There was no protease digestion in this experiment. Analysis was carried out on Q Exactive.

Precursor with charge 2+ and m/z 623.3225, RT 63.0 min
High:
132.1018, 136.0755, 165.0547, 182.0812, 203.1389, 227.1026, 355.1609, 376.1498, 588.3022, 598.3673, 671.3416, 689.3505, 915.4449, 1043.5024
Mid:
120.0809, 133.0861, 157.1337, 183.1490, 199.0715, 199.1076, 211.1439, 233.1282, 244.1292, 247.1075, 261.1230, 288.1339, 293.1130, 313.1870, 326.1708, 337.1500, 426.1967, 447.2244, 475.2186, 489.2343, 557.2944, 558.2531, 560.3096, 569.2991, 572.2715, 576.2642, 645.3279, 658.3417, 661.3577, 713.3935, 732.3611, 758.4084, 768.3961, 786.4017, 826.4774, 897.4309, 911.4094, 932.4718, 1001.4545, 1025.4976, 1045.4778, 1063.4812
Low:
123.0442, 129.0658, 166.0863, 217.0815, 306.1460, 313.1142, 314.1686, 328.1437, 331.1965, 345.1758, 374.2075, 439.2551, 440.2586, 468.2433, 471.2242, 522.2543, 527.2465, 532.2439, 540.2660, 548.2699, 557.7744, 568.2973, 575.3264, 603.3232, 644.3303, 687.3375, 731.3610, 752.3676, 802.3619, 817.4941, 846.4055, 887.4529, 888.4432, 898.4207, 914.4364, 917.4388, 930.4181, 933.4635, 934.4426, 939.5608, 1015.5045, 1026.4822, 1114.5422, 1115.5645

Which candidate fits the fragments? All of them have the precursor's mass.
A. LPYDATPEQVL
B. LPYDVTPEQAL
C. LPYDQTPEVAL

Chosen: B (LPYDVTPEQAL). The b and y ion matches total 5 for A, 14 for B and 7 for C.

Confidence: 0.95
Could also be: PLYDVTPEQAL, 0.05
Fragment assignments, assuming the first: 132.1018 (y1) | 203.1389 (y2) | 331.1965 (y3) | 557.2944 (y5) | 658.3417 (y6) | 211.1439 (b2) | 374.2075 (b3) | 489.2343 (b4) | 588.3022 (b5) | 689.3505 (b6) | 786.4017 (b7) | 915.4449 (b8) | 1043.5024 (b9) | 1114.5422 (b10) | 313.1870 (y3-H2O) | 314.1686 (y3-NH3) | 540.2660 (y5-NH3) | 471.2242 (b4-H2O) | 671.3416 (b6-H2O) | 768.3961 (b7-H2O) | 897.4309 (b8-H2O) | 1025.4976 (b9-H2O) | 1026.4822 (b9-NH3) | 183.1490 (a2) | 560.3096 (a5) | 661.3577 (a6) | 758.4084 (a7) | 887.4529 (a8) | 1015.5045 (a9) | 199.1076 (TP internal) | 227.1026 (PE internal) | 233.1282 (PY-CO internal) | 261.1230 (PY internal) | 337.1500 (PEQ-H2O internal) | 355.1609 (PEQ internal) | 376.1498 (PYD internal) | 426.1967 (PEQA internal) | 475.2186 (PYDV internal) | 576.2642 (PYDVT internal) | 136.0755 (imm Y)